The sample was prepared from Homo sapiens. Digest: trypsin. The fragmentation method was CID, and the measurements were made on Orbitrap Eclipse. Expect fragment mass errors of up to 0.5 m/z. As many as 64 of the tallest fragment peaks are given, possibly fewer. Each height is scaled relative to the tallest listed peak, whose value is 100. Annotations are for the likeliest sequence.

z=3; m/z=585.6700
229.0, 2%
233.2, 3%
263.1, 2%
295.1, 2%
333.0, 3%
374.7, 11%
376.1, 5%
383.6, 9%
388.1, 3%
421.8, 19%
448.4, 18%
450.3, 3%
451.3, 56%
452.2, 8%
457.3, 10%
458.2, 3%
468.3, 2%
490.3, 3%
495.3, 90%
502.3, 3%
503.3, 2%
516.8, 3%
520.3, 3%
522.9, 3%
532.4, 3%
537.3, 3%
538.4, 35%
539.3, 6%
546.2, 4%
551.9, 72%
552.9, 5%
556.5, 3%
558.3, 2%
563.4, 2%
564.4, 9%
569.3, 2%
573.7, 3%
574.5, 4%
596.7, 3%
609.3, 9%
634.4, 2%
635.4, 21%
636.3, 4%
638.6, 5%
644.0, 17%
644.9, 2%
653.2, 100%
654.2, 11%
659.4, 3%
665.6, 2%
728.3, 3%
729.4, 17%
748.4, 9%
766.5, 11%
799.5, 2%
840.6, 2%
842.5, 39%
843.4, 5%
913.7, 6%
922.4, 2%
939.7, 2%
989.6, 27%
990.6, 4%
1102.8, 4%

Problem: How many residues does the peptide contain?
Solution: Length: 9 residues.

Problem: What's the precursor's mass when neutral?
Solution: Using (m/z − 1.00728) × 3, the mass is 1753.988 Da.

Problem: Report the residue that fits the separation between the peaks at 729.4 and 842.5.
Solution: The residue mass of leucine or isoleucine (L/I) is 113.1, which matches the gap of 113.1.

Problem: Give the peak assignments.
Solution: 374.7 = y4-18^2 | 383.6 = y4^2 | 421.8 = b4^2 | 448.4 = y5-18^2 | 451.3 = y1 | 452.2 = y1 13C | 457.3 = y5^2 | 468.3 = b1 | 495.3 = b5^2 | 520.3 = y2-18 | 538.4 = y2 | 539.3 = y2 13C | 551.9 = b6^2 | 564.4 = b2-18 | 609.3 = b7^2 | 635.4 = y3-18 or y8-18^2 | 644.0 = b8-18^2 | 653.2 = b8^2 or y3 | 729.4 = b3 | 748.4 = y4-18 | 766.5 = y4 | 842.5 = b4 | 843.4 = b4 13C | 913.7 = y5 | 989.6 = b5 | 990.6 = b5 13C

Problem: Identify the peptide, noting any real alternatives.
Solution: [TMTpro]-YNFLFLDSK[TMTpro], firm, 99%